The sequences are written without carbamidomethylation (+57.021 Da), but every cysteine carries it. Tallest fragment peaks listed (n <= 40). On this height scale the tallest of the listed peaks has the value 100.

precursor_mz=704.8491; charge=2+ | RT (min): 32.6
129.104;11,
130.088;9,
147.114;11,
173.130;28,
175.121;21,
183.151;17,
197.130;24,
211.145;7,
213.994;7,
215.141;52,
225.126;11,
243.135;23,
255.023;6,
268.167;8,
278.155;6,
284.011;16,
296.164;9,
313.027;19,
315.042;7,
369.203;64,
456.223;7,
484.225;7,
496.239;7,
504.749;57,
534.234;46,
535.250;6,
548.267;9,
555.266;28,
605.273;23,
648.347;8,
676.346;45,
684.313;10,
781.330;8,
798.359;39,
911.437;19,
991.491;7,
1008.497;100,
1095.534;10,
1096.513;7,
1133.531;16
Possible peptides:
1. ELASPLNEADGHR - firm, 99%
Protein's organism: Homo sapiens
Precursor neutral mass: 1407.684 Da
Labelled peaks: 1008.497 y9 | 369.203 y3 | 504.749 y9(2+) | 215.141 a2 | 798.359 y7 | 555.266 y5 | 243.135 b2 | 175.121 y1 | 911.437 y8 | 183.151 PL-CO internal | 225.126 b2-H2O | 684.313 y6 | 1095.534 y10 | 296.164 b3-H2O | 548.267 y10(2+) | 781.330 y7-NH3 | 211.145 PL internal | 456.223 y8(2+) | 484.225 y4 | 496.239 y9-NH3(2+)

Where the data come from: The sample under study is from Homo sapiens. The fragmentation method was HCD.